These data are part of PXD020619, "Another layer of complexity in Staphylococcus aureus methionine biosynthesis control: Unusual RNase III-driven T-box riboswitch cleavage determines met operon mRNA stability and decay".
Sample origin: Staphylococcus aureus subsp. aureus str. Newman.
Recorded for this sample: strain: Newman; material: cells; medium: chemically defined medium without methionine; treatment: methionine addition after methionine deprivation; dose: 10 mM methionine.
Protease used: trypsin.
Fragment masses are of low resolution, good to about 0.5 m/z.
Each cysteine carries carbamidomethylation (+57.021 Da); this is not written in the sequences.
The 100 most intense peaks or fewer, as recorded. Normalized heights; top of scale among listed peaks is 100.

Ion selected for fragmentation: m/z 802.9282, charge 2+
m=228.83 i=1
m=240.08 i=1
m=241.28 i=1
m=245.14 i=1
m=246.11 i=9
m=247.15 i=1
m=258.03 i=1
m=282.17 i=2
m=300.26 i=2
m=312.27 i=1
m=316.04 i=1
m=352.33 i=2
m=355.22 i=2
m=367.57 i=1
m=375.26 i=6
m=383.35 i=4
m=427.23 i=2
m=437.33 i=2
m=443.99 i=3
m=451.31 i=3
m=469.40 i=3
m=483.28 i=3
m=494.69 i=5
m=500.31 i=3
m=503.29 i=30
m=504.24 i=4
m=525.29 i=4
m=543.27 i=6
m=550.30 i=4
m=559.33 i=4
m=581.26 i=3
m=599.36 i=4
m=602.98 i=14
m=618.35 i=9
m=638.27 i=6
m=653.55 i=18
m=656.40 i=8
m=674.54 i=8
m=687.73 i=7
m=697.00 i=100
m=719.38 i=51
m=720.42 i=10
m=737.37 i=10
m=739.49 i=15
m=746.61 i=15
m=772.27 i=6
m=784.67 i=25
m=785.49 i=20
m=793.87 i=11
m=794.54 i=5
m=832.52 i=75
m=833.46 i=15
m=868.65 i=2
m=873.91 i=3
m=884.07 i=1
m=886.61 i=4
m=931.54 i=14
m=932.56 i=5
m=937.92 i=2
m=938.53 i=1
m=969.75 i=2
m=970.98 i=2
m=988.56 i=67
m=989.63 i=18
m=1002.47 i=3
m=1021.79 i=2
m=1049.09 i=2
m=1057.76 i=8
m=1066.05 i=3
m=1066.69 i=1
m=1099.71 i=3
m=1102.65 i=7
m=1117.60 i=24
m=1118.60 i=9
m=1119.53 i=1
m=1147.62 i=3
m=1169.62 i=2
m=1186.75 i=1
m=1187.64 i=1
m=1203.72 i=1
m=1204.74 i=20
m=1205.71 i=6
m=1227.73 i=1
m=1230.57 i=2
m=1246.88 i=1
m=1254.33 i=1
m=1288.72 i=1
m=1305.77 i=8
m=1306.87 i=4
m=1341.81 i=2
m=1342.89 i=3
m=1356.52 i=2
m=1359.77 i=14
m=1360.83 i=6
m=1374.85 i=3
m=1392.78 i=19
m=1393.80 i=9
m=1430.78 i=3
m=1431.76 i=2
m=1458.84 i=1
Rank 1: LVSTSEGVITDKEAR
Match confidence: almost certain, 99%
Not ruled out: nothing close
Mods: none
Calculated mass: 1603.8417 Da
Mass error: +0.1 ppm
Intensity explained: 77%
Backbone bonds with an ion: 14 of 14
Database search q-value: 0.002
Neutral mass: 1603.842 Da
Termini: one end was not made by the enzyme
Fragment ions: 246.11 y2 +AR, 375.26 y3 +E, 503.29 y4 +K, 618.35 y5 +D, 719.38 y6 +T, 832.52 y7 +I, 931.54 y8 +V, 988.56 y9 +G, 1117.60 y10 +E, 559.33 y10++, 1204.74 y11 +S, 602.98 y11++, 1305.77 y12 +T, 653.55 y12++, 1392.78 y13 +S, 697.00 y13++, 746.61 y14++ +V, 300.26 b3 +LVS, 674.54 b7, 886.61 b9 +VI, 1102.65 b11 +TD, 1359.77 b13 +KE, 1430.78 b14 +A, 1099.71 y10-H2O, 1374.85 y13-H2O, 737.37 y14-H2O++, 383.35 b4-H2O, 599.36 b6-H2O, 656.40 b7-H2O, 793.87 parent-H2O++, 504.24 y4 iso1, 720.42 y6 iso1, 833.46 y7 iso1, 932.56 y8 iso1, 989.63 y9 iso1, 1118.60 y10 iso1, 1205.71 y11 iso1, 1306.87 y12 iso1, 1360.83 b13 iso1, 1393.80 y13 iso1, 1431.76 b14 iso1